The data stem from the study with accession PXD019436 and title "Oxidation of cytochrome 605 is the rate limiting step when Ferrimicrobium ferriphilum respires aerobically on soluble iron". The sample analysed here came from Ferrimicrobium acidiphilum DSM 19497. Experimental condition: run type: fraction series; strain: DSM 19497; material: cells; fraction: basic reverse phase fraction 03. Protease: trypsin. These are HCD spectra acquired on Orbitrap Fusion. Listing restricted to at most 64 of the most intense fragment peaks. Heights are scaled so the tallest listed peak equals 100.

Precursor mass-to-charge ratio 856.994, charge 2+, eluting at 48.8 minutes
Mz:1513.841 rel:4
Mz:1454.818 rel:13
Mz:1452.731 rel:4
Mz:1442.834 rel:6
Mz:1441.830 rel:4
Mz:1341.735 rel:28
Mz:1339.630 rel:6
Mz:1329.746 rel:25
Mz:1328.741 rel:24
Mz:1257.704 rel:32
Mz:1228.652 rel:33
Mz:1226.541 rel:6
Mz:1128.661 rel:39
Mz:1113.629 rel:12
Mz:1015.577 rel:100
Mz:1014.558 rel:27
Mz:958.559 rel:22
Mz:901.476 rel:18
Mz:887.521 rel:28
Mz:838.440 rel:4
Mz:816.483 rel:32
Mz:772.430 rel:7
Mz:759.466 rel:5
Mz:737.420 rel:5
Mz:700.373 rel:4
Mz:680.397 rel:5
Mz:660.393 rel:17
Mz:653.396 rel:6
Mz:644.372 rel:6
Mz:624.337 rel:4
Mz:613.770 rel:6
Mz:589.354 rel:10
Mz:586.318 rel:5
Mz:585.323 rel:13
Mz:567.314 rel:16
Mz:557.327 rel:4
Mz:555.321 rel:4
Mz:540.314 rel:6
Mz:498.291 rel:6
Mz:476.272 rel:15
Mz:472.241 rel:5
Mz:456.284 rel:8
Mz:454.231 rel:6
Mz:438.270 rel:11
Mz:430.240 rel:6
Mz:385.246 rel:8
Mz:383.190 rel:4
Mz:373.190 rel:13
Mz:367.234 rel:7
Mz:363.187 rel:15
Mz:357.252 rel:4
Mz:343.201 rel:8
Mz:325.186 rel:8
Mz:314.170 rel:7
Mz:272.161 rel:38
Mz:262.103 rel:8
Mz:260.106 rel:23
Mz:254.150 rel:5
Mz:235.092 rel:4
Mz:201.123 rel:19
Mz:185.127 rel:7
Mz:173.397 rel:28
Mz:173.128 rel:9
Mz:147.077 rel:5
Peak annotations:
m/z 173.13: a(2)
m/z 185.13: IA internal
m/z 201.12: b(2)
m/z 254.15: b(3)-H2O
m/z 272.16: b(3)
m/z 314.17: LAE internal
m/z 357.25: a(4)
m/z 363.19: y(3)
m/z 367.23: b(4)-H2O
m/z 385.25: b(4)
m/z 438.27: b(5)-H2O
m/z 456.28: b(5)
m/z 476.27: y(4)
m/z 557.33: a(6)
m/z 567.31: b(6)-H2O
m/z 585.32: b(6)
m/z 589.35: y(5)
m/z 660.39: y(6)
m/z 680.40: b(7)-H2O
m/z 737.42: b(8)-H2O
m/z 759.47: y(7)
m/z 816.48: y(8)
m/z 887.52: y(9)
m/z 958.56: y(10)
m/z 1015.58: y(11)
m/z 1128.66: y(12)
m/z 1257.70: y(13)
m/z 1328.74: y(14)
m/z 1329.75: y(14) M+1
m/z 1441.83: y(15)
m/z 1442.83: y(15) M+1
Possible identities:
- SIALAELGAAGVALLSEK (99%)
Calculated mass: 1711.9720 Da
Explained intensity: 63%
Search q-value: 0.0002
Protein match: Short chain dehydrogenase (FEAC_14400, A0A0D8FU45)
Residues the ladder does not order: S1-I2, S16-K18
Probably mixed in: MQIIDVIEQTISAPR (2+), giving b(2) 260.11, b(3) 373.19, y(4) 430.24, y(6) 644.37, b(6) 700.37, y(7) 772.43, y(8) 901.48, y(9) 1014.56, y(10) 1113.63, y(11) 1228.65, y(12) 1341.74, y(13) 1454.82